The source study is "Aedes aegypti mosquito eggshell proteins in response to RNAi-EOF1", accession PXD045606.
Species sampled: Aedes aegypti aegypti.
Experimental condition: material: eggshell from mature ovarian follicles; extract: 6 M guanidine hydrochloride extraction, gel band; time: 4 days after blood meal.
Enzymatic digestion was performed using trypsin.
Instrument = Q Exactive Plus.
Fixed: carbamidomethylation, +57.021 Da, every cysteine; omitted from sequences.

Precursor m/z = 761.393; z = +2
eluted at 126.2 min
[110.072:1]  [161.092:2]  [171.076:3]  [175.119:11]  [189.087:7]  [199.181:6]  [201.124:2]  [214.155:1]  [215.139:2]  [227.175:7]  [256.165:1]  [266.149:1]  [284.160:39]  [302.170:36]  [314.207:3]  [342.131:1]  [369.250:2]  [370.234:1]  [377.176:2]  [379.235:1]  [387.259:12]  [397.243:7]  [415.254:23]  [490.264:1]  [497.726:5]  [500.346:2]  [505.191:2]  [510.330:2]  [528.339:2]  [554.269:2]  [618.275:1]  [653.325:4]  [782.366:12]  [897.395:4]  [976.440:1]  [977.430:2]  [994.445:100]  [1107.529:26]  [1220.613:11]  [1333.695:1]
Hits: {"TSLIIPDEYLSDR": "99%"}
Modified residues: none; Explained intensity: 96%; Bonds covered: 10 of 12; Neutral mass: 1520.771 Da
Marked peaks: 994.445 [y8]; 284.160 [b3-H2O]; 302.170 [b3]; 1107.529 [y9]; 415.254 [b4]; 782.366 [y6]; 387.259 [a4]; 1220.613 [y10]; 175.119 [y1]; 397.243 [b4-H2O]; 227.175 [LI internal]; 189.087 [b2]; 199.181 [LI-CO internal]; 497.726 [y8(2+)]; 653.325 [y5]; 897.395 [y7]; 171.076 [b2-H2O]; 314.207 [SLI internal]; 161.092 [a2]; 554.269 [y9(2+)]; 377.176 [y3]; 505.191 [PDEY internal]; 201.124 [SL internal]; 528.339 [b5]; 510.330 [b5-H2O]; 500.346 [a5]; 976.440 [y8-H2O]; 1333.695 [y11]; 342.131 [PDE internal]; 490.264 [y4]; 618.275 [PDEYL internal]